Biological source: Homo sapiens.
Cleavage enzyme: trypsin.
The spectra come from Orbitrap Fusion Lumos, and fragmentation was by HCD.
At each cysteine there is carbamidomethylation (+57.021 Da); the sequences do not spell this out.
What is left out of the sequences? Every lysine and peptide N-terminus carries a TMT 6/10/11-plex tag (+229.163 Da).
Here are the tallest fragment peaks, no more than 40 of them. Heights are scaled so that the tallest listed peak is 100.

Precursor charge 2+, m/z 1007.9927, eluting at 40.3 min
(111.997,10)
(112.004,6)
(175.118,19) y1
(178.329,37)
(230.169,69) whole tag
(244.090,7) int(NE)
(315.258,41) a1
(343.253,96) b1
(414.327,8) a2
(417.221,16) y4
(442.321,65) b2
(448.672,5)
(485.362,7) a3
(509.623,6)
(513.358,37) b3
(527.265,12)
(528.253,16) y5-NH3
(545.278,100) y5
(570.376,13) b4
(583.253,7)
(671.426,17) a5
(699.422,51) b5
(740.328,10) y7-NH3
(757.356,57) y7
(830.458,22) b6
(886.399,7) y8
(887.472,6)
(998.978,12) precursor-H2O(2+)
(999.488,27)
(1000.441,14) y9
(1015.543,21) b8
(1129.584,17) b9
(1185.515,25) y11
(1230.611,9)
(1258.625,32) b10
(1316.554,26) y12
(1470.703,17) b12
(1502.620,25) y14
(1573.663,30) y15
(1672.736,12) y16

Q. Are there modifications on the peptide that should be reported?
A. Negative.

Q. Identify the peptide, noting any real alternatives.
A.
1. LVAGEMGQNEPDQGGQR - 99%